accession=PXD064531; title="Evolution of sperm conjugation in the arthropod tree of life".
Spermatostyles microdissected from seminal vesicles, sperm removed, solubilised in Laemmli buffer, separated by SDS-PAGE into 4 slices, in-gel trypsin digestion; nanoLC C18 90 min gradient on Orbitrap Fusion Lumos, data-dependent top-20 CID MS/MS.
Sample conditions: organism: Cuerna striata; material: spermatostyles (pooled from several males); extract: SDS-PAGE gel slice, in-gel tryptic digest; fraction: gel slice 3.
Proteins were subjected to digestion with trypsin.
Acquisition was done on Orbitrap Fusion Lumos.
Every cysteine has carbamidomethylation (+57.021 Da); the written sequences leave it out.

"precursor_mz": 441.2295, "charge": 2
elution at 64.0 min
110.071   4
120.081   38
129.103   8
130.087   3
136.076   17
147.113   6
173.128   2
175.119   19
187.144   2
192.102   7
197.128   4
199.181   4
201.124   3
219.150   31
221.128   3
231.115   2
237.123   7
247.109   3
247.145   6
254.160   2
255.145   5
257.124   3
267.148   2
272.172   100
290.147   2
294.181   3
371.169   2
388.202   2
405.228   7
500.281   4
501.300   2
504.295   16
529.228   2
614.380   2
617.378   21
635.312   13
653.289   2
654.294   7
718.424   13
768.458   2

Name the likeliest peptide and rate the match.
FVTFDPR, probability 0.85

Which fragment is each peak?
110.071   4 none
120.081   38 imm F
129.103   8 none
130.087   3 none
136.076   17 none
147.113   6 none
173.128   2 int. VT-28
175.119   19 y1
187.144   2 none
192.102   7 none
197.128   4 none
199.181   4 none
201.124   3 int. VT
219.150   31 a2
221.128   3 none
231.115   2 none
237.123   7 none
247.109   3 none
247.145   6 b2
254.160   2 y2-18
255.145   5 y2-17
257.124   3 none
267.148   2 none
272.172   100 y2
290.147   2 none
294.181   3 none
371.169   2 none
388.202   2 none
405.228   7 none
500.281   4 none
501.300   2 none
504.295   16 none
529.228   2 none
614.380   2 none
617.378   21 none
635.312   13 y5
653.289   2 none
654.294   7 none
718.424   13 none
768.458   2 none

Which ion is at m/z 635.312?
mz=635.312; ion=y5; description=the last 5 residues (TFDPR), charge 1+